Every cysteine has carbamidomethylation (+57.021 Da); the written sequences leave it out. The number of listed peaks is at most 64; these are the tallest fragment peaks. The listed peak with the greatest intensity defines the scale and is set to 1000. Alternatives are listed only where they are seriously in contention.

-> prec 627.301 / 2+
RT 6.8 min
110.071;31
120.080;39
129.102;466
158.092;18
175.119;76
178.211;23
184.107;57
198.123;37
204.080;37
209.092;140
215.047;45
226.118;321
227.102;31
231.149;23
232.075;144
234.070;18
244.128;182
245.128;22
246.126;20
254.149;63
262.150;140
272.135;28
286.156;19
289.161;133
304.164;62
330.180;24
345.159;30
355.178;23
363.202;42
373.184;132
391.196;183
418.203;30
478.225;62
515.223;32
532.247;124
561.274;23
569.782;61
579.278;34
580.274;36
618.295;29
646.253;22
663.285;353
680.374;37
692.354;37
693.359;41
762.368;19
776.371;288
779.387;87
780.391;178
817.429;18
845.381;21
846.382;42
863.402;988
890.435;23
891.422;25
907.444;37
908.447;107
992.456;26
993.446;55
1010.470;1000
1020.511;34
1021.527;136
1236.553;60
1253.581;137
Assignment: DKFSLMNENR
Confidence: 99%
Mods: none
Chemical formula: C52H84N16O18S
Theoretical neutral mass: 1252.5870 Da
Explained intensity: 63%
Bonds covered: 9 of 9
Precursor neutral mass: 1252.587 Da
Stretches of unproven order: none
Ion assignments:
mz,ion
175.119,y1
289.161,y2
418.203,y3
532.247,y4
663.285,y5
776.371,y6
863.402,y7
1010.470,y8
569.782,y9++
244.128,b2
391.196,b3
478.225,b4
158.092,y1-NH3
272.135,y2-NH3
515.223,y4-NH3
646.253,y5-NH3
846.382,y7-NH3
992.456,y8-H2O
993.446,y8-NH3
561.274,y9-NH3++
226.118,b2-H2O
227.102,b2-NH3
373.184,b3-H2O
363.202,a3
618.295,prec-H2O++
120.080,immonium F

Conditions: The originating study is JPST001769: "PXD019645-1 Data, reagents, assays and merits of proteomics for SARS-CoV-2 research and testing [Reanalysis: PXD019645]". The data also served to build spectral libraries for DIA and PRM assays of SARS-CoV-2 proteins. enzyme=trypsin. Measurements were performed with Orbitrap Fusion Lumos as the instrument.